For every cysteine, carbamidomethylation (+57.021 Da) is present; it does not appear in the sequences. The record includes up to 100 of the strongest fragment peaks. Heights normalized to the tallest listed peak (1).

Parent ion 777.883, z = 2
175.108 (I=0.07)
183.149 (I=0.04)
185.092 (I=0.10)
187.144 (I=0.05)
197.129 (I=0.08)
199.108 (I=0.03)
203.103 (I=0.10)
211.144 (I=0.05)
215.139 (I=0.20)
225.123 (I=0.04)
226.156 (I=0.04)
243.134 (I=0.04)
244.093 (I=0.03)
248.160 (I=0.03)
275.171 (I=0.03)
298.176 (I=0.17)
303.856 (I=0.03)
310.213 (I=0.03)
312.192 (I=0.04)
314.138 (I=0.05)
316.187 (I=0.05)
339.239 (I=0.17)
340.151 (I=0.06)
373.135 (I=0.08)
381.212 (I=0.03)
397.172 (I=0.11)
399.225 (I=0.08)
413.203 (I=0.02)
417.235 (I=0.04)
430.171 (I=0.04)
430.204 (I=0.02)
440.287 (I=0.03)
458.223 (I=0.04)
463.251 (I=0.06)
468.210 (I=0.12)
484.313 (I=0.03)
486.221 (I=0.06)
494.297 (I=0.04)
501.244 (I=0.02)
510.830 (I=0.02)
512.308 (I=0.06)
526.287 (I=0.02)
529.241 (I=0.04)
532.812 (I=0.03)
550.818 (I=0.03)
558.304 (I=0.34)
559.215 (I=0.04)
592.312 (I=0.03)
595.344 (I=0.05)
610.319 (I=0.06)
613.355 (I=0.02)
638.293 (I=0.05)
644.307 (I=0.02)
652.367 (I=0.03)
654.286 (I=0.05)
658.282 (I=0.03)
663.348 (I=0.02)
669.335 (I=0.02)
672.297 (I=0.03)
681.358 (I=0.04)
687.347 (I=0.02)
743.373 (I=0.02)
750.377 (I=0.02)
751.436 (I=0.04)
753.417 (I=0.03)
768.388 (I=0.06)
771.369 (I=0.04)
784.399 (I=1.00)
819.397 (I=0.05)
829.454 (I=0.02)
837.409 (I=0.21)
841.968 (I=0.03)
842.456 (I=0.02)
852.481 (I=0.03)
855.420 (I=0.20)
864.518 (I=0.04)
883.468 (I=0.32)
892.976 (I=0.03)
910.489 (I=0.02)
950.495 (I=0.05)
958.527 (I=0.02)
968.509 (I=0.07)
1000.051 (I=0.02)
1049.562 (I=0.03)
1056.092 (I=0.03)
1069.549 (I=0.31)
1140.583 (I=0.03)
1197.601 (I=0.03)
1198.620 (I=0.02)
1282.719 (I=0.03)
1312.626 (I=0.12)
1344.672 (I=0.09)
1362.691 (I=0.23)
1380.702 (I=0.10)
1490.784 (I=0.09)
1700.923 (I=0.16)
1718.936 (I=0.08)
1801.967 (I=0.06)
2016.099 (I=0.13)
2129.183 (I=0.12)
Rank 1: EIDGAWVPEPWGAK - confident, 99%
PTMs: none | Theoretical neutral mass: 1553.7514 Da | Share of listed intensity explained: 43% | Bond coverage: 9 of 13 | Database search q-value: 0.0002 | Protein match: ABC uptake transporter, substrate-binding protein (NVIE_024150, A0A060HND3) | Protein positions: 209-222 | Protein's organism: Nitrososphaera viennensis | Stretches of unproven order: E1-I2, P10-W11, G12-K14
Annotated peaks: {"215.139": "a2", "225.123": "b2-H2O", "243.134": "b2", "244.093": "internal DGA", "275.171": "y3", "340.151": "b3-H2O", "397.172": "b4-H2O", "430.171": "internal DGAW", "458.223": "a5", "468.210": "b5-H2O", "486.221": "b5", "558.304": "y5", "638.293": "internal PEPWGA", "644.307": "a6", "654.286": "b6-H2O", "669.335": "y6-H2O", "672.297": "b6", "687.347": "y6", "743.373": "a7", "771.369": "b7", "784.399": "y7", "883.468": "y8", "1069.549": "y9", "1140.583": "y10", "1197.601": "y11", "1312.626": "y12"}

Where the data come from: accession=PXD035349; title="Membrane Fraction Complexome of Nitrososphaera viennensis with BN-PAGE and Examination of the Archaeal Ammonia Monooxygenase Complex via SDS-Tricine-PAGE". Source organism: Nitrososphaera viennensis EN76. Sample details: strain: EN76; material: membrane fraction; medium: freshwater medium with ammonium chloride and pyruvate; setting: continuous bioreactor culture; extract: n-dodecyl-beta-D-maltoside solubilised membrane proteins, gel bands. The protein sample was treated with trypsin for digestion. Run on Q Exactive HF. Fragment m/z values are singly charged equivalents where a charge could be assigned, and as recorded otherwise.